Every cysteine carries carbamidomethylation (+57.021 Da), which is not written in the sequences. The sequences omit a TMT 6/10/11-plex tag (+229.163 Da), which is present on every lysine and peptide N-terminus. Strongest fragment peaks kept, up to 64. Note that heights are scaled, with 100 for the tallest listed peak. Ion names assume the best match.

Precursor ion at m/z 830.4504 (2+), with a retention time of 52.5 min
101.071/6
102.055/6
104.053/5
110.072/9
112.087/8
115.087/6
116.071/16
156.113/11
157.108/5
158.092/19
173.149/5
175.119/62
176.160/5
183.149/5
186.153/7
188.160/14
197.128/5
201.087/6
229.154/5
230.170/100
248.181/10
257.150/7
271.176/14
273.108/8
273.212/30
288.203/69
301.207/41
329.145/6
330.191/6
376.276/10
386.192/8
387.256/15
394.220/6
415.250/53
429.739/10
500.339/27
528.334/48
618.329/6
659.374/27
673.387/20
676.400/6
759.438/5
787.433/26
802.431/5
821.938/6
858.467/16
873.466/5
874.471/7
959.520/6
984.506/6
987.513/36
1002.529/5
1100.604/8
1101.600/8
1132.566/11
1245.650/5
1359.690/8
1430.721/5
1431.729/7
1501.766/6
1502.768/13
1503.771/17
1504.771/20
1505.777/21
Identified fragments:
* 175.119 = y1
* 288.203 = y2
* 673.387 = y5
* 802.431 = y6
* 873.466 = y7
* 1132.566 = y9
* 1245.650 = y10
* 1359.690 = y11
* 301.207 = b1
* 415.250 = b2
* 528.334 = b3
* 659.374 = b4
* 787.433 = b5
* 858.467 = b6
* 987.513 = b7
* 1100.604 = b8
* 157.108 = y1-H2O
* 158.092 = y1-NH3
* 271.176 = y2-NH3
* 984.506 = y8-NH3
* 273.212 = a1
* 387.256 = a2
* 500.339 = a3
* 759.438 = a5
* 959.520 = a7
* 821.938 = prec-NH3²⁺
* 201.087 = int. AE
* 229.154 = int. IE(+14.02)-CO
* 257.150 = int. IE(+14.02)
* 273.108 = int. E(+14.02)E
* 329.145 = int. QAE
* 386.192 = int. EIE(+14.02)
* 101.071 = imm Q
* 102.055 = imm E
* 104.053 = imm M
* 112.087 = imm R-NH3
* 230.170 = cleaved tag
* 1101.600 = b8 isotope
Sequences that fit:
* ANLMQAEIE(+14.02)ELR (0.45)
* ANLMQAEIEE(+14.02)LR (0.45)
Positional isomers that this scan does not fully resolve.
From protein: Myosin-4 (Myh4, Q5SX39)
Residues: 1682-1693

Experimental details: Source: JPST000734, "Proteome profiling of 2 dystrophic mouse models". The sample material stems from Mus musculus. The protein sample was treated with trypsin for digestion. Instrument: Q Exactive; fragmentation: HCD.